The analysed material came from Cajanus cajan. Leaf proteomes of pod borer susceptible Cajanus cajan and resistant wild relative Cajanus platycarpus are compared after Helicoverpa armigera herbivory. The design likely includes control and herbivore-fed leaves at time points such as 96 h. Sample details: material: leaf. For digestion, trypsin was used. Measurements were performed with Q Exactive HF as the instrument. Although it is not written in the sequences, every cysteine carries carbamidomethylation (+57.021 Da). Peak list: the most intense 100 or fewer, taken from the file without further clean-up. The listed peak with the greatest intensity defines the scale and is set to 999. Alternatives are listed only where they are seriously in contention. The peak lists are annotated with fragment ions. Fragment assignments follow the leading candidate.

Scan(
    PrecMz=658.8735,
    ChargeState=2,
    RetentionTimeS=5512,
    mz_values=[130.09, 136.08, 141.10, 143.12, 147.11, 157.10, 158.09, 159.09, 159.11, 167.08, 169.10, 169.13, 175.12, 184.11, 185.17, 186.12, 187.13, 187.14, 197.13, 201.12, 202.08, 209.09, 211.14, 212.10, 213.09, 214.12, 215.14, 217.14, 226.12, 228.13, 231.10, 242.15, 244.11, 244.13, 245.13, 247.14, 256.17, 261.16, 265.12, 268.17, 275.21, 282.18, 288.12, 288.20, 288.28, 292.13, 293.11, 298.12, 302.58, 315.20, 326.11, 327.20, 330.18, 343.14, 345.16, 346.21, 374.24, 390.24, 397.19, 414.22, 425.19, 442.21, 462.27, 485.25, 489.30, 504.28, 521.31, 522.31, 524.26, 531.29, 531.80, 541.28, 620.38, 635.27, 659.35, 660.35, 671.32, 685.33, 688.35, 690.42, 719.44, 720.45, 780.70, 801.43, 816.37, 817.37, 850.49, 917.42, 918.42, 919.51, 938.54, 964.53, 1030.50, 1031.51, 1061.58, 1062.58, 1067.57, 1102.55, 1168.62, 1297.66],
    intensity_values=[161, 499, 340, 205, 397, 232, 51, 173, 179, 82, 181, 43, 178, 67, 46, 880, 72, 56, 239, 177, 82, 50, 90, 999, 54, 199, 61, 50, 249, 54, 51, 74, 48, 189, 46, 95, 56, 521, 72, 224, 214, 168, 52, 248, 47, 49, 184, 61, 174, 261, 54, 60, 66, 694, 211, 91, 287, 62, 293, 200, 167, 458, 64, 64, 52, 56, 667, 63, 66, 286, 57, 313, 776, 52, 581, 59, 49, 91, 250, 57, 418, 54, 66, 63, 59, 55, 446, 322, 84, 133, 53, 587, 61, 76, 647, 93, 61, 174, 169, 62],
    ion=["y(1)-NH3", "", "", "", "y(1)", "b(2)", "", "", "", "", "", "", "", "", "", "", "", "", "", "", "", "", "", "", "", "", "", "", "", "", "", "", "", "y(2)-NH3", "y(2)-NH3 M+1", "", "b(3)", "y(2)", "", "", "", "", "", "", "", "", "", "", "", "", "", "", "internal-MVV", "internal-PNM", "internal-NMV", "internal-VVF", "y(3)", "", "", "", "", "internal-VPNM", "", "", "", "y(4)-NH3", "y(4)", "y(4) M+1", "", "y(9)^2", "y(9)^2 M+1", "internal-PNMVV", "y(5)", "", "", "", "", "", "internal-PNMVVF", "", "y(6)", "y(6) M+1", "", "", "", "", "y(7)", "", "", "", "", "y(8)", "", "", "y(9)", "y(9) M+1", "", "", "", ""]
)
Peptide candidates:
1) VGVPNMVVFLNK - near certain, 99%
Modified residues: none
Cleavages seen: 10 of 11
Protein: Elongation factor Tu (KK1_008841, A0A151TRI0)
Taxon: Cajanus cajan
Order taken from the database: V1-G2